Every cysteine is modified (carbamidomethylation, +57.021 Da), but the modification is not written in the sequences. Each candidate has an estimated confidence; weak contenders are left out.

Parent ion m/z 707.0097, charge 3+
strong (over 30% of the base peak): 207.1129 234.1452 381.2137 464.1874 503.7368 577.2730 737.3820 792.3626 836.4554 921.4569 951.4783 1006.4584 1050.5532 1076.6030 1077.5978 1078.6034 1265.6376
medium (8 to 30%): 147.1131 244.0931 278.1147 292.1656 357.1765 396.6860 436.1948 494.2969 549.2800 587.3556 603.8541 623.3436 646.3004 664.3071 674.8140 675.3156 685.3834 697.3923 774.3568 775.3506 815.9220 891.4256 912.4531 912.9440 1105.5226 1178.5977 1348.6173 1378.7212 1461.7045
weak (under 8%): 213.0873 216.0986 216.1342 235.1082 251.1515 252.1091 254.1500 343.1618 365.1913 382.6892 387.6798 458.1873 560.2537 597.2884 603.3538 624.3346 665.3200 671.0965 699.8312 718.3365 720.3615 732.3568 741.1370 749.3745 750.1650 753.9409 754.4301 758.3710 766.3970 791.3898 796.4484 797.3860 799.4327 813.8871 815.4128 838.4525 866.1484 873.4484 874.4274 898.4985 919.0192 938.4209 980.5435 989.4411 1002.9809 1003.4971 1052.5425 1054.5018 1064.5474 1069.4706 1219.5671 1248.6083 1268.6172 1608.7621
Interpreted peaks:
- 147.1131: y_1 +K
- 234.1452: y_2 +S
- 381.2137: y_3 +F
- 494.2969: y_4 +L
- 623.3436: y_5 +E
- 737.3820: y_6 +N
- 836.4554: y_7 +V
- 951.4783: y_8 +D
- 1050.5532: y_9 +V
- 1178.5977: y_10 +Q
- 1265.6376: y_11 +S
- 1378.7212: y_12 +L
- 815.4128: y_14²⁺ +NH
- 921.4569: y_16²⁺ +PD
- 1002.9809: y_17²⁺ +Y
- 278.1147: b_2 +(carb)-AY
- 1069.4706: b_9
- 216.1342: y_2-H2O
- 720.3615: y_6-NH3
- 1248.6083: y_11-NH3
- 912.4531: y_16-H2O²⁺
- 912.9440: y_16-NH3²⁺
- 207.1129: int FS-CO
- 213.0873: int PD
- 216.0986: int SQ
- 235.1082: int FS
- 244.0931: int NE
- 251.1515: int HL
- 252.1091: int NH
- 343.1618: int QVD
- 357.1765: int NEL
- 365.1913: int NHL
- 458.1873: int DVNE
- 464.1874: int PDNH
- 577.2730: int PDNHL
- 664.3071: int PDNHLS
- 815.9220: y_14²⁺ isotope
Likeliest peptide: (carb)-AYPDNHLSQVDVNELFSK (0.99)
Modified residues: carbamylation on the N-terminus | Calculated monoisotopic mass: 2118.0018 Da | Intensity explained: 54% | Source protein: Pre-mRNA cleavage complex 2 protein Pcf11 (PCF11, O94913) | Organism: Homo sapiens | Residues whose order the peaks leave open: P3-D4, N5-H6

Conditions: Sample from Homo sapiens. Recorded for this sample: strain: U2OS; treatment: hydroxyurea; time: 2 h; extract: His10-SUMO-2 conjugate purification (denaturing). The peptides result from digestion with trypsin. Fragmentation method: HCD.